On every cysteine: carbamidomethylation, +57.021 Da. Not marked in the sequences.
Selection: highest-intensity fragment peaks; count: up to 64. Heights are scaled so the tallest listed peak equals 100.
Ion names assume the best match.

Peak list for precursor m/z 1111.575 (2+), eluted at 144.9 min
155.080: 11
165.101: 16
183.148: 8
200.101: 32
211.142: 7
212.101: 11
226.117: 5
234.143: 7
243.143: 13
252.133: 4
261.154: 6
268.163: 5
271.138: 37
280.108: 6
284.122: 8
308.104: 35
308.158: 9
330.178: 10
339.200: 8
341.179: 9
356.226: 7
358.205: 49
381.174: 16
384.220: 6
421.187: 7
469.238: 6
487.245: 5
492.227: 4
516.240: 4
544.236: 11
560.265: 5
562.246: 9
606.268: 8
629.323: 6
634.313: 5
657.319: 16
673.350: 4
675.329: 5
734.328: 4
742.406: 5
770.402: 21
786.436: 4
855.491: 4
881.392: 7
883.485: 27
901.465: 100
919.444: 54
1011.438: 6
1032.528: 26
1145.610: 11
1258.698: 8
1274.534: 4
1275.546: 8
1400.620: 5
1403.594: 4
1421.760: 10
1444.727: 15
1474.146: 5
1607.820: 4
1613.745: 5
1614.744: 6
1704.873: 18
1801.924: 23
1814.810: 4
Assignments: 155.080 -> int. PG; 183.148 -> int. LP-CO; 211.142 -> int. LP; 212.101 -> int. PN; 243.143 -> y2-H2O; 252.133 -> int. PPG; 261.154 -> y2; 280.108 -> a2; 284.122 -> int. PGE; 308.104 -> b2; 341.179 -> y3-NH3; 358.205 -> y3; 381.174 -> int. PPGE; 421.187 -> b3; 469.238 -> y4-H2O; 487.245 -> y4; 544.236 -> int. PPGEY; 560.265 -> int. PGEYL; 562.246 -> int. PSTFE; 634.313 -> y5; 657.319 -> int. PPGEYL; 673.350 -> int. PGEYLI; 901.465 -> y16²⁺; 919.444 -> y8; 1032.528 -> y9; 1145.610 -> y10; 1258.698 -> y11; 1421.760 -> y12; 1607.820 -> y14; 1704.873 -> y15; 1801.924 -> y16
First choice: FCLPPGEYLIIPSTFEPNK (moderate); FCLPPGEYLILPSTFEPNK (very weak)
The I/L forms fit the peaks equally well.
Neutral mass: 2221.135 Da

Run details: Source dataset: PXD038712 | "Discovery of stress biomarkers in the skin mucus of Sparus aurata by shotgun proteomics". organism=Sparus aurata. Conditions of this sample: material: skin mucus; treatment: repeated net-handling. Proteins were cut into peptides with trypsin. Spectrometer: Q Exactive.